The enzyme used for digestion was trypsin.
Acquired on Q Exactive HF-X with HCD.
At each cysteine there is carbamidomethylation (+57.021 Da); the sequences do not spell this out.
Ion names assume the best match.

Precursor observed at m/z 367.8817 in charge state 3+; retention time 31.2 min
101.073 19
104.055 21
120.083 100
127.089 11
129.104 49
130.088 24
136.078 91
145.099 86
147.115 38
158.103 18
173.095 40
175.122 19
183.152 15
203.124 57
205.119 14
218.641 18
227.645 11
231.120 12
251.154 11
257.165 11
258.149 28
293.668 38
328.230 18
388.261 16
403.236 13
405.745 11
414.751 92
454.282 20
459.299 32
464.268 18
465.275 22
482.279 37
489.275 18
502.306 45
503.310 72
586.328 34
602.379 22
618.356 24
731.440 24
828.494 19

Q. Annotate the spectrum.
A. y(1)-H2O at 129.104 | y(1)-NH3 at 130.088 | a(2) at 145.099 | y(1) at 147.115 | b(2) at 173.095 | y(2)-H2O at 258.149 | y(7)-H2O^2 at 405.745 | y(7)^2 at 414.751 | y(8)^2 at 465.275 | y(5) at 618.356 | y(6) at 731.440 | y(7) at 828.494

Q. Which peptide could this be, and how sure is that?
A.
- TATPLDKVEK - 99%

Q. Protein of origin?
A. Uncharacterized protein (BTBSAS_100086, A0A1D2LGU7, Brochothrix thermosphacta), residues 102 to 111.

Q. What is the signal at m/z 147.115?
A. Identity of m/z 147.115: y(1) - the last residue (K), charge 1+.

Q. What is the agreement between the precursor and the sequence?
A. Calc. m/z 367.8765, error +14.1 ppm.

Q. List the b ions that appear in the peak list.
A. b2.